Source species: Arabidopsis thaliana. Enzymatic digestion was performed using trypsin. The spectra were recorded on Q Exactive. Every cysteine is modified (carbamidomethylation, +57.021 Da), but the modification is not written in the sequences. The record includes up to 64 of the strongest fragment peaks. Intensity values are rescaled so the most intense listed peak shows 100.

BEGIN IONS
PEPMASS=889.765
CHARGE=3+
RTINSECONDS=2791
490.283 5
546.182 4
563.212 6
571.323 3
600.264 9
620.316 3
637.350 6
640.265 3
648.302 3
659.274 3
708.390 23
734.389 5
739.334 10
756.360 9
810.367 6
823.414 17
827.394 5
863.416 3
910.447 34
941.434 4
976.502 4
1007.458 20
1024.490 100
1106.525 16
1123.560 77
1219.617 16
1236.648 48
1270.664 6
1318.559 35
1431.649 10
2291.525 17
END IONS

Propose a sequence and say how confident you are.
VENQEGVANFDDILVNSDAFMIAR
How sure: 0.99

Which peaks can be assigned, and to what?
y9: 1024.490
y10: 1123.560
y11: 1236.648
b12: 1318.559
y8: 910.447
y6: 708.390
y9-NH3: 1007.458
y7: 823.414
y11-NH3: 1219.617
y10-NH3: 1106.525
b7-NH3: 739.334
b13: 1431.649
b7: 756.360
b5: 600.264
y5: 637.350
b8-NH3: 810.367
b8: 827.394
y4: 490.283
b9: 941.434
b6-NH3: 640.265

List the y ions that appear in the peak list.
y4, y5, y6, y7, y8, y9, y10 and y11.